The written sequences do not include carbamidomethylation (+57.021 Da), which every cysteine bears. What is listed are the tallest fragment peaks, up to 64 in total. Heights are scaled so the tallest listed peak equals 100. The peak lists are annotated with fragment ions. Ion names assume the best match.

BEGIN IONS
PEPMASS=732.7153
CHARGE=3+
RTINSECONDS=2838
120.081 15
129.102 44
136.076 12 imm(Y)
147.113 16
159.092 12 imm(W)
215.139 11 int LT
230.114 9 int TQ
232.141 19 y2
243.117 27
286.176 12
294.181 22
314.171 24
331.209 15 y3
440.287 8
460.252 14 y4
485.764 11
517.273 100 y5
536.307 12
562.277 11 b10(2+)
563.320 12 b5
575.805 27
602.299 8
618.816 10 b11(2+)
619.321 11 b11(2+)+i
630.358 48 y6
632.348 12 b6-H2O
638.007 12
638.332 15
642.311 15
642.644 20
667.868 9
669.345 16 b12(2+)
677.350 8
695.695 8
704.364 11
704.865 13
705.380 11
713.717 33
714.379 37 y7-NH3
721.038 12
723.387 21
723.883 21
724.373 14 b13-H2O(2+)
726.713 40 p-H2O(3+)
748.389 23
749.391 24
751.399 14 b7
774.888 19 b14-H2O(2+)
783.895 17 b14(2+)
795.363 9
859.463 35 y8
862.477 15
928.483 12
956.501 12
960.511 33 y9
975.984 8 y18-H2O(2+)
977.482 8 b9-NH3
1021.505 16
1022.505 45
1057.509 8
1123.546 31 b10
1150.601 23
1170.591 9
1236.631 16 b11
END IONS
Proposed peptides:
1. KVYATSTWGELTQTLGEVGR (confidence 99%)
Monoisotopic mass: 2195.1222 Da; Error: +0.8 ppm; Backbone bonds with an ion: 10 of 19; Order not shown by the fragments: K1-T5, S6-T7, W8-E10, Q13-T14, G19-R20

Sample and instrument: The sample: run type: standard. Fragmentation: HCD. The sample consists of synthetic peptides.